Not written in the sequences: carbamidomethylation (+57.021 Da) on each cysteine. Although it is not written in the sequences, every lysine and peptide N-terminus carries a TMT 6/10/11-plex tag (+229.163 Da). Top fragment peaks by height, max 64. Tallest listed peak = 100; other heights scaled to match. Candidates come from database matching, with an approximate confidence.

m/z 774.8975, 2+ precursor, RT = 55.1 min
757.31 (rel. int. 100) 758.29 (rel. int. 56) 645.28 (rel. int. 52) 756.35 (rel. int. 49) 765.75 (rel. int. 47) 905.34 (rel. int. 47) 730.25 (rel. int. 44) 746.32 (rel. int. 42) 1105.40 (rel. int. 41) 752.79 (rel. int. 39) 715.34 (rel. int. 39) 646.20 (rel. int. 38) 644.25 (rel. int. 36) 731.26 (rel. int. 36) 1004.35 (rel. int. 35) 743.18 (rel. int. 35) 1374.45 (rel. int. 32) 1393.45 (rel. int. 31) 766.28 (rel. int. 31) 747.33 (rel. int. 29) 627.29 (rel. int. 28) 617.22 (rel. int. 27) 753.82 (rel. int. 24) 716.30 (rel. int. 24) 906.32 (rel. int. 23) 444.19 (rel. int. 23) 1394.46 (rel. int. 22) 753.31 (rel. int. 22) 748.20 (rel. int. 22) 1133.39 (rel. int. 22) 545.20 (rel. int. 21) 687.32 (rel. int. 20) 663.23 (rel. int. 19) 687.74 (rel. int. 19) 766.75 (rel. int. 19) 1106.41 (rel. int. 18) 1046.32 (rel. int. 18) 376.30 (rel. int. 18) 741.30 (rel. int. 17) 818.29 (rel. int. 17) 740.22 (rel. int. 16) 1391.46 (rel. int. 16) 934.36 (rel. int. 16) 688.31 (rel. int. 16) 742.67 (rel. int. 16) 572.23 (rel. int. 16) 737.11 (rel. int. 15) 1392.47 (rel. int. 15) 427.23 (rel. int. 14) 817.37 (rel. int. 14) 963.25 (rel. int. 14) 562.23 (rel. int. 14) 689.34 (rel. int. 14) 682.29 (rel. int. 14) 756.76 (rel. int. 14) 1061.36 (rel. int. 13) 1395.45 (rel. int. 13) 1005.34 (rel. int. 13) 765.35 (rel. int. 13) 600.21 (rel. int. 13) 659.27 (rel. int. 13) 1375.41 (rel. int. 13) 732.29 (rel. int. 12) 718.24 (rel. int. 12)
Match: SVSCIEVTPGDR, high
Modified residues: only the fixed ones | Formula: C61[13C]4H110N17[15N]O23S | Calculated mass: 1547.7816 Da | Precursor mass error: -0.8 ppm | Explained intensity: 25% | Bonds covered: 7 of 11 | Protein match: Hematopoietic SH2 domain-containing protein (HSH2D, Q96JZ2) | Protein positions: 296-307 | Taxon: Homo sapiens | Precursor neutral mass: 1547.780 Da
Marked peaks: 765.75 -> precursor-H2O++, 905.34 -> b6+, 1105.40 -> b8+, 644.25 -> y6+, 1004.35 -> b7+, 1374.45 -> b11+, 906.32 -> b6+ M+1, 444.19 -> y4+ or y8++, 1133.39 -> y10+, 545.20 -> y5+, 663.23 -> b4+, 1106.41 -> b8+ M+1, 1046.32 -> y9+, 1005.34 -> b7+ M+1, 1375.41 -> b11+ M+1

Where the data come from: Species listed for the study: Homo sapiens and Bos taurus. Experimental condition: strain: MM.1S; material: cells. The proteins underwent trypsin digestion. Data were collected with CID fragmentation on Orbitrap Fusion Lumos. Fragment m/z values are accurate only to about 0.5.